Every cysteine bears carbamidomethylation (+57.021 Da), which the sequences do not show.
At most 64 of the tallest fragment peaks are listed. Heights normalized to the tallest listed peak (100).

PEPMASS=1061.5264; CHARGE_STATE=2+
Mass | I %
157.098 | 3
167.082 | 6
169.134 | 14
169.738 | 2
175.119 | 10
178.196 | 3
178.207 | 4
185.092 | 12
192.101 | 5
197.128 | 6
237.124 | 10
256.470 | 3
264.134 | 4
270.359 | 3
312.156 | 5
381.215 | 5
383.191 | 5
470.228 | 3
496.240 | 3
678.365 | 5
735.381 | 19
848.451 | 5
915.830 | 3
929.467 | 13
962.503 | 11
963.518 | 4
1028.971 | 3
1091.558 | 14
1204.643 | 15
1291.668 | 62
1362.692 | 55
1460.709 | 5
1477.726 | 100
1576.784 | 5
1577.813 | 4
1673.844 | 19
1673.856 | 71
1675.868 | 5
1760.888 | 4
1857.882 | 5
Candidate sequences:
* YTPSPVN(deam)ASLENLGGGEFLR (high, 99%)
Formula: C94H144N24O32
Precursor mass error: +0.2 ppm
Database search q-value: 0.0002
Order not fixed by the main ion series: Y1-T2, G15-L19
Ions assigned:
- 157.098: int PS-CO
- 167.082: int PS-H2O
- 169.134: int PV-CO
- 175.119: y1
- 185.092: int PS
- 197.128: int PV
- 237.124: a2
- 312.156: int PVN(deam)
- 381.215: int PSPV
- 383.191: int TPSP
- 496.240: int PSPVN(deam)
- 678.365: y6
- 735.381: y7
- 848.451: y8
- 929.467: y18 2+
- 962.503: y9
- 1091.558: y10
- 1204.643: y11
- 1291.668: y12
- 1362.692: y13
- 1460.709: y14-NH3
- 1477.726: y14
- 1576.784: y15
- 1673.844: y16
- 1760.888: y17

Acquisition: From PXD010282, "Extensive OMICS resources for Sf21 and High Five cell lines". The study covers Spodoptera frugiperda and Trichoplusia ni. Digestion of the proteins employed trypsin. Note that fragments of known charge are reported as if singly charged.